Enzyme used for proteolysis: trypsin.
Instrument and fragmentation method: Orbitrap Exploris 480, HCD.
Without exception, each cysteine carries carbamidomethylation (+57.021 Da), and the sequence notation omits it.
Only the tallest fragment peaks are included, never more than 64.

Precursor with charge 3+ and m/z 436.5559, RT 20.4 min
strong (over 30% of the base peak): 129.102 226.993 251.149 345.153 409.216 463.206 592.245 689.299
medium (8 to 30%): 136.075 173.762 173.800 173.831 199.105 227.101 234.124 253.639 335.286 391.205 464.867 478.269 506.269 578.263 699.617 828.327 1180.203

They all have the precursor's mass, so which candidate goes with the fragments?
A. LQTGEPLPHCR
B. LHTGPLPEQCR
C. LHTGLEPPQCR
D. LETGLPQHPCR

Candidate B.

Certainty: 0.99
Marked peaks:
m/z 463.206: y3
m/z 592.245: y4
m/z 689.299: y5
m/z 345.153: y5²⁺
m/z 251.149: b2
m/z 409.216: b4
m/z 506.269: b5
m/z 253.639: b5²⁺
m/z 391.205: b4-H2O
m/z 199.105: internal-PE-CO
m/z 227.101: internal-PE